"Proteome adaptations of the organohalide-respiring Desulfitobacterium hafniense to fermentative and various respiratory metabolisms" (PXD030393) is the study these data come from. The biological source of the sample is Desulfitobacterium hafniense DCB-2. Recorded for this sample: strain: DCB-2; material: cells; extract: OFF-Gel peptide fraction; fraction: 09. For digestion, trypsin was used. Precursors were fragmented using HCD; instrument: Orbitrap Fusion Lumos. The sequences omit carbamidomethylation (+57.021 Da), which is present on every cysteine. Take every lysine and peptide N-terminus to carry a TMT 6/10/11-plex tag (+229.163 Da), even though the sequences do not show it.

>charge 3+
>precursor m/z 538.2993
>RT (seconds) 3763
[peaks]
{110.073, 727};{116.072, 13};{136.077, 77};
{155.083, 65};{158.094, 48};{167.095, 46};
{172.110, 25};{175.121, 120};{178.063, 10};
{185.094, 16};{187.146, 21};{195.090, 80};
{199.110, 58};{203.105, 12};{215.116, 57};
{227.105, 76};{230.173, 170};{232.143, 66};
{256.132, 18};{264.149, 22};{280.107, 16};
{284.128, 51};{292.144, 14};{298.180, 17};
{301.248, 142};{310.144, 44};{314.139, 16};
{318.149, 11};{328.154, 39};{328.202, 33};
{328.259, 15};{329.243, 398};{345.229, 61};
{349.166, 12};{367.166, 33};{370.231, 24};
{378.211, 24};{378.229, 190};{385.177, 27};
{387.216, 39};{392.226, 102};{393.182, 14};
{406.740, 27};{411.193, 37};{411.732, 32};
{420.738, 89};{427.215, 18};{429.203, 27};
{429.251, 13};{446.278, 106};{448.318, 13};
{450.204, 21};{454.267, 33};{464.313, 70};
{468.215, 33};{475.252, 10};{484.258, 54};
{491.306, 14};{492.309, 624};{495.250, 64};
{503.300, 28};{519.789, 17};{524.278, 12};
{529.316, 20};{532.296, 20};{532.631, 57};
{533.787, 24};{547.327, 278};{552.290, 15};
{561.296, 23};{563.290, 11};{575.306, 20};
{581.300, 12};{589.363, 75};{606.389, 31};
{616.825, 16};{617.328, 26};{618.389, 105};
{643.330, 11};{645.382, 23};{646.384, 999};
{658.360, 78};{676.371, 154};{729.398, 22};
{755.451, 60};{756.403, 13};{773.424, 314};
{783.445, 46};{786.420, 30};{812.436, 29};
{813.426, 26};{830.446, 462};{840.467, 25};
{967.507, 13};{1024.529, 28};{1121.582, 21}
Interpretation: VYPGHGPETTIGR 0.99
Monoisotopic mass: 1611.8572 Da | Precursor error: +11.7 ppm | Protein match: Beta-lactamase domain protein (Dhaf_3607, B8FQT7) | Residues: 184-196 | Organism: Desulfitobacterium hafniense | Observed mass: 1611.876 Da | Residues the ladder does not order: none
Interpreted peaks: 110.073 -> H immonium, 136.077 -> Y immonium, 155.083 -> PG internal, 158.094 -> y1-NH3, 167.095 -> GH-CO internal, 175.121 -> y1, 185.094 -> TT-H2O internal, 195.090 -> GH internal, 199.110 -> PE-CO internal, 203.105 -> TT internal, 215.116 -> y2-NH3, 227.105 -> PE internal, 230.173 -> cleaved tag, 232.143 -> y2, 284.128 -> GPE internal, 292.144 -> PGH internal, 301.248 -> a1, 310.144 -> PET-H2O internal, 318.149 -> YPG internal, 328.154 -> PET internal, 328.202 -> y3-NH3, 329.243 -> b1, 345.229 -> y3, 349.166 -> PGHG internal, 378.211 -> y7-H2O^2, 385.177 -> GPET internal, 387.216 -> y7^2, 392.226 -> b5^2, 411.732 -> b6-H2O^2, 420.738 -> b6^2, 429.203 -> PETT internal, 429.251 -> y4-NH3, 446.278 -> y4, 464.313 -> a2, 475.252 -> y9-H2O^2, 484.258 -> y9^2, 492.309 -> b2, 529.316 -> y5-H2O, 532.296 -> parent-H2O^3, 533.787 -> b8^2, 547.327 -> y5, 552.290 -> y11-H2O^2, 561.296 -> y11^2, 575.306 -> b9-H2O^2, 589.363 -> b3, 618.389 -> a4, 646.384 -> b4, 658.360 -> y6-H2O, 676.371 -> y6, 755.451 -> a5, 756.403 -> y7-NH3, 773.424 -> y7, 783.445 -> b5, 812.436 -> y8-H2O, 813.426 -> y8-NH3, 830.446 -> y8, 840.467 -> b6, 967.507 -> y9, 1024.529 -> y10, 1121.582 -> y11